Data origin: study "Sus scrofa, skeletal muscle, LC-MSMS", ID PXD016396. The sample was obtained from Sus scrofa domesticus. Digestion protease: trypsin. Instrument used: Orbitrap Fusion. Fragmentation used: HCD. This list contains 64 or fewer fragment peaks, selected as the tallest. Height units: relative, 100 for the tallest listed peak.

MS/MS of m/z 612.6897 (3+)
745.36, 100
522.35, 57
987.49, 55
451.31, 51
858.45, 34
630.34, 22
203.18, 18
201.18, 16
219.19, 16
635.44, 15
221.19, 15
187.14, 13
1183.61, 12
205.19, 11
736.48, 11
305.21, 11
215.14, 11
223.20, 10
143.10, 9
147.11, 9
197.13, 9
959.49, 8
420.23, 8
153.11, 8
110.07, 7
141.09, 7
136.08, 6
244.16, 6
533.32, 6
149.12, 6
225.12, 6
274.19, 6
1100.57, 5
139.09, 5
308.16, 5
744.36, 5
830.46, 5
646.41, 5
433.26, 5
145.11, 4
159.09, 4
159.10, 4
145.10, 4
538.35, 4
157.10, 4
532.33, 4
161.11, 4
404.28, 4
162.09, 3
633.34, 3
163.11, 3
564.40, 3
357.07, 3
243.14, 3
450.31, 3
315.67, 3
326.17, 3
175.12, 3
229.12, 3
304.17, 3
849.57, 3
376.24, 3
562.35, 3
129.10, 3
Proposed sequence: (+304.21)-DID(-18.01)DLELTLAK(+304.21) - very likely
Modifications: an iTRAQ 8-plex tag on the N-terminus, dehydration on D3 and an iTRAQ 8-plex tag on K11 | Elemental formula: C68[13C]14H138N18[15N]2O26 | Calculated mass: 1835.0502 Da | Mass error: -1.6 ppm
Peak identities:
ion	m/z
b4	745.36
y2	522.35
b6	987.49
y1	451.31
b5	858.45
b3	630.34
y3	635.44
internal LT-CO	187.14
b8-H2O	1183.61
y4	736.48
internal LT	215.14
internal LT-H2O	197.13
a6	959.49
b1	420.23
b2	533.32
b7	1100.57
a5	830.46
internal DL	229.12
y5	849.57